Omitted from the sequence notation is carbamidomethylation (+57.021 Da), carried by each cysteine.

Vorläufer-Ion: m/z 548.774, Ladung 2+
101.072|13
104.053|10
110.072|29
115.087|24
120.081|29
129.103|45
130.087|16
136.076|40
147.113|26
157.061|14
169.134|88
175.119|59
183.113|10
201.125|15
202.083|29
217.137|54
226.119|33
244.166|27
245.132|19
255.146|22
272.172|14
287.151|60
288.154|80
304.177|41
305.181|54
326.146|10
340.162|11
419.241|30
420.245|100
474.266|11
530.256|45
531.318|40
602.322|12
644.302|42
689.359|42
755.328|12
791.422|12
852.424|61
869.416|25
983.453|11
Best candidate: LMYSQTTPR - very strong, 99%
PTMs: none; Chemical formula: C47H77N13O15S; Calculated monoisotopic mass: 1095.5383 Da; Explained intensity: 28%; Protein: Protein kinase C-like (NCU06544, P87253); Taxon: Neurospora crassa; Residues the ladder does not order: none
What each peak is: 175.119 [y1] | 272.172 [y2] | 474.266 [y4] | 602.322 [y5] | 689.359 [y6] | 852.424 [y7] | 983.453 [y8] | 245.132 [b2] | 255.146 [y2-NH3] | 217.137 [a2] | 101.072 [immonium Q] | 104.053 [immonium M] | 136.076 [immonium Y]

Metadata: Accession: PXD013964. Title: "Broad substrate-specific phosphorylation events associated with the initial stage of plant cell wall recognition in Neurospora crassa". The sample was taken from Neurospora crassa. Recorded for this sample: strain: FGSC 2489; genotype: wild type; medium: Vogel's salts, pre-grown on 2% sucrose; treatment: cellobiose; dose: 0.5%; time: 2 minute. The digest was prepared with trypsin. The measurements were made on Q Exactive.